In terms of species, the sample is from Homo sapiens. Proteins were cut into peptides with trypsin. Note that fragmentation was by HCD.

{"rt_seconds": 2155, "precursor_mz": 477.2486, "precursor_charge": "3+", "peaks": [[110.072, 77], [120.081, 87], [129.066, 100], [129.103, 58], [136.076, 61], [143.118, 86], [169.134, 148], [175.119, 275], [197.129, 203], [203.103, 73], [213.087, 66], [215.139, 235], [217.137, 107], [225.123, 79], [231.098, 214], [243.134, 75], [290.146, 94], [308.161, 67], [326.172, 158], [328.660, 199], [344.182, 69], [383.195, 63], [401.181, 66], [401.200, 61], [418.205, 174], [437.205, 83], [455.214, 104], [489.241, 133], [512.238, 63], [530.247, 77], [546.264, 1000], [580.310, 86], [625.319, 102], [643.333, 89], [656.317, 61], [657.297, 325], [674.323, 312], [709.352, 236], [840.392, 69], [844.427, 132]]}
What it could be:
1) EITEIGLQGAQDR (99%)
Modifications: none
Molecular formula: C59H100N18O23
Calculated mass: 1428.7209 Da
Mass error: +2.2 ppm
From protein: Polyunsaturated fatty acid lipoxygenase ALOX15 (ALOX15, P16050)
Location: 501-513
Annotated peaks: 175.119 -> y1 +R, 290.146 -> y2 +D, 418.205 -> y3 +Q, 489.241 -> y4 +A, 546.264 -> y5 +G, 674.323 -> y6 +Q, 844.427 -> y8 +GL, 243.134 -> b2 +EI, 344.182 -> b3 +T, 643.333 -> b6 +EIG, 401.181 -> y3-17, 656.317 -> y6-18, 657.297 -> y6-17, 328.660 -> y6-18^2, 225.123 -> b2-18, 326.172 -> b3-18, 455.214 -> b4-18, 625.319 -> b6-18, 215.139 -> a2, 129.066 -> int. GA, 203.103 -> int. TE-28, 213.087 -> int. TE-18, 231.098 -> int. TE